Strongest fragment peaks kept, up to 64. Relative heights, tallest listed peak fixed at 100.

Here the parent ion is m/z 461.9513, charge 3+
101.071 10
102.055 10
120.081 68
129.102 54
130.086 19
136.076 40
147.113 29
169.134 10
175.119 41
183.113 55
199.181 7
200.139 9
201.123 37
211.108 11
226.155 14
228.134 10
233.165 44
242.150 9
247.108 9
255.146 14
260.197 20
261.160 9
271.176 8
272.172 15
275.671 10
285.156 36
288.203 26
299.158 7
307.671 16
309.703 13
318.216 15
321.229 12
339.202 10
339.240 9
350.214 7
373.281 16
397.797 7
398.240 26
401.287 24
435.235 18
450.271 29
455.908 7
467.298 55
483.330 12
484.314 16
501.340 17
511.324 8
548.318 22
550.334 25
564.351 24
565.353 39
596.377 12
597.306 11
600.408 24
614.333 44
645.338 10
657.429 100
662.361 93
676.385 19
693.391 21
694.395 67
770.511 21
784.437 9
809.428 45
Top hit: KPLQM(ox)IGVQLLK, 99%
Molecular formula: C63H114N16O16S; Calculated monoisotopic mass: 1382.8319 Da; Precursor error: +0.1 ppm; Intensity explained: 42%
Peak identities:
ion	m/z
Q immonium	101.071
y1-H2O+	129.102
y1-NH3+	130.086
y1+	147.113
b2+	226.155
y2+	260.197
GVQ internal	285.156
b5-NH3++	299.158
b5++	307.671
b3-H2O+	321.229
PLQ internal	339.202
b3+	339.240
y3+	373.281
IGVQ internal	398.240
b4-NH3+	450.271
b4+	467.298
y4-H2O+	483.330
y4-NH3+	484.314
y4+	501.340
b5-CH4SO+	550.334
b5-NH3+	597.306
y5+	600.408
b5+	614.333
y6+	657.429
y7+	770.511
b7+	784.437

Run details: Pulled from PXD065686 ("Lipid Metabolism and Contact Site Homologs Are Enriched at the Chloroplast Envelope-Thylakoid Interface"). Taxon: Lathyrus oleraceus. Sample conditions: material: chloroplast membrane fraction; extract: sucrose gradient membrane fraction, in-gel tryptic digest. Protein cleavage by trypsin. The measurements were made on Orbitrap Eclipse.